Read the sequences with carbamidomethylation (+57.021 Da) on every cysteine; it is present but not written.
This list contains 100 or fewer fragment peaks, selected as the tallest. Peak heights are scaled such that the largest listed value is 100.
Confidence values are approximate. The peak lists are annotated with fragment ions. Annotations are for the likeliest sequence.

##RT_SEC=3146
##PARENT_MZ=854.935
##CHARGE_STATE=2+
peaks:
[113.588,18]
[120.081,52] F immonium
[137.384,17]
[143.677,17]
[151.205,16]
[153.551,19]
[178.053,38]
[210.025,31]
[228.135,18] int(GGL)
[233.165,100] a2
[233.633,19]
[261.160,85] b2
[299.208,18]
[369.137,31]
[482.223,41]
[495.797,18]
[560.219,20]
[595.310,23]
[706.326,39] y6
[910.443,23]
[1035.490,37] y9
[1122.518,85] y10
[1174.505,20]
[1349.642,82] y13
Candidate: IFVGGLSSEISDDEIK
Estimated confidence: strong, 90%
Chemical formula: C75H121N17O28
Backbone bonds with an ion: 5 of 15
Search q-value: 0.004
Order taken from the database: I1-F2, G4-L6, S8-I10, S11-K16

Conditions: Digestion: trypsin. The instrument in this experiment was Q Exactive; ions were fragmented by HCD.